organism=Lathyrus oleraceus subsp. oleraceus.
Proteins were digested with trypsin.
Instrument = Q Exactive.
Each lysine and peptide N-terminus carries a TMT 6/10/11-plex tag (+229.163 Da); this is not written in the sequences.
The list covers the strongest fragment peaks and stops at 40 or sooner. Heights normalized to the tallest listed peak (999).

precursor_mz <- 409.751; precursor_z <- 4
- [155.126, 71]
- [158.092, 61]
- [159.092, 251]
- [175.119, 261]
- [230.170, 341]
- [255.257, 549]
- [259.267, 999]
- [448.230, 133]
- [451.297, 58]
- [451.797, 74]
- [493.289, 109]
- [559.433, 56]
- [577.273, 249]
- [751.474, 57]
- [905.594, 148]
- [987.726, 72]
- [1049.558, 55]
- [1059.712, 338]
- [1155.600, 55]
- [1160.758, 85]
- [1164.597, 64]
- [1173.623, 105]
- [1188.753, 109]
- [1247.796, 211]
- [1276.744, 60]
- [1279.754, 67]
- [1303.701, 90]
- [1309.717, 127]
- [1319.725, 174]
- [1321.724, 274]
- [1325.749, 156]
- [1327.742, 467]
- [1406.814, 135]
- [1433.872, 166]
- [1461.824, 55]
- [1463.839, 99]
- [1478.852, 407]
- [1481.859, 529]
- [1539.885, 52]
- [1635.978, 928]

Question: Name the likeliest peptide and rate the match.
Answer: KKDESWR - 99%

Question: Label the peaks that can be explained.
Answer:
y(1)-NH3	158.09
immonium W	159.09
y(1)	175.12
intact tag	230.17
y(3)	448.23
a(1)	559.43
y(4)	577.27
y(6)	1049.56
b(3)	1059.71
a(4)	1160.76
b(4)	1188.75
p	1635.98

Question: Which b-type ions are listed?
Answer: b3 and b4.

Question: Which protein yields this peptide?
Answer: Seed biotin-containing protein SBP65 (KIW84_057599, A0A9D4X1H4, Pisum sativum), residues 456 to 462.

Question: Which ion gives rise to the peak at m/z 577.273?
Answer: At m/z 577.273: y(4), corresponding to the last 4 residues (ESWR), charge 1+.

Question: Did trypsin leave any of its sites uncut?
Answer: Yes, 2: after K1 and K2.